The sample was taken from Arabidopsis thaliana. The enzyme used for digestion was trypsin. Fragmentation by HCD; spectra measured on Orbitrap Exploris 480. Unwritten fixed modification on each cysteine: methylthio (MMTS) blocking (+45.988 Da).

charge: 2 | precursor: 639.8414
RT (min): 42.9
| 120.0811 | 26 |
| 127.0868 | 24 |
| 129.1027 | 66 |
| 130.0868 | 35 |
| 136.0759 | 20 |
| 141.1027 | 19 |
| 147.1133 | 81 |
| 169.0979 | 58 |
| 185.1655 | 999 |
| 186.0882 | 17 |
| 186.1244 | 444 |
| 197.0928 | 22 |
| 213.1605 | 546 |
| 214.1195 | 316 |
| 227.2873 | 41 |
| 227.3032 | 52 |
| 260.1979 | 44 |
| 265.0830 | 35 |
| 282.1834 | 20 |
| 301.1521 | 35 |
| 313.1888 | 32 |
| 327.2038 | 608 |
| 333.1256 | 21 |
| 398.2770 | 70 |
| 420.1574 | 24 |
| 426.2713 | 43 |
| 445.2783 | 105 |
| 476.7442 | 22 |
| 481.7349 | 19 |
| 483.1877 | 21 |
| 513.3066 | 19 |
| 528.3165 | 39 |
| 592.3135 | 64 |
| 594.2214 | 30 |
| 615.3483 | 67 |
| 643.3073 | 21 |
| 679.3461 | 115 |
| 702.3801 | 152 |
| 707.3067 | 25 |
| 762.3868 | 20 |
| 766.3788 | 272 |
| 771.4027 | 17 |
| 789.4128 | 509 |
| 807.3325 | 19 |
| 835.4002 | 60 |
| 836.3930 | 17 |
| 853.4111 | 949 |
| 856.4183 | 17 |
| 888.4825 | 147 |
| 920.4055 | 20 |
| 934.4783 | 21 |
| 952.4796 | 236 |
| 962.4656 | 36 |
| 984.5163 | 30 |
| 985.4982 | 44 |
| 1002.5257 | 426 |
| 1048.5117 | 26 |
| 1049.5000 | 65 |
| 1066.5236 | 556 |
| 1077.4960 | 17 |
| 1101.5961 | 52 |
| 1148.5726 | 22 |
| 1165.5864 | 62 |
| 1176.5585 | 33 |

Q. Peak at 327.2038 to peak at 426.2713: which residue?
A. That is a gap of 99.0675, so it matches valine (V) (residue mass 99.0684).

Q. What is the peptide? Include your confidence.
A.
1. IVNVSSSM(+15.99)GQLK | 0.99

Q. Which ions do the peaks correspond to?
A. a2 185.1655 | y8 853.4111 | b3 327.2038 | y10 1066.5236 | b2 213.1605 | y8-CH4SO 789.4128 | int. VN-CO 186.1244 | y10-CH4SO 1002.5257 | int. VN 214.1195 | y7 766.3788 | y9 952.4796 | y7-CH4SO 702.3801 | y9-CH4SO 888.4825 | y6 679.3461 | y4 445.2783 | y1 147.1133 | a4 398.2770 | y6-CH4SO 615.3483 | y1-H2O 129.1027 | y10-NH3 1049.5000 | y5 592.3135 | y11 1165.5864 | y8-H2O 835.4002 | y11-CH4SO 1101.5961 | y2 260.1979 | b4 426.2713 | y5-CH4SO 528.3165 | y1-NH3 130.0868 | int. NVS 301.1521 | int. VNV 313.1888 | y10-H2O 1048.5117 | int. SM(+15.99)GQ 420.1574 | y11-NH3 1148.5726 | y9 2+ 476.7442 | int. M(+15.99)GQ 333.1256 | b5 513.3066 | int. GQ 186.0882

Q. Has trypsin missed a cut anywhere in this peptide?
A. No.

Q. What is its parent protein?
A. (+)-neomenthol dehydrogenase (SDR1, Q9M2E2), residues 159 to 170 (not unique: other genes encoding it, 3).

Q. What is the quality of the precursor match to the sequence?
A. The m/z calculates to 639.8397, so the error is +2.6 ppm.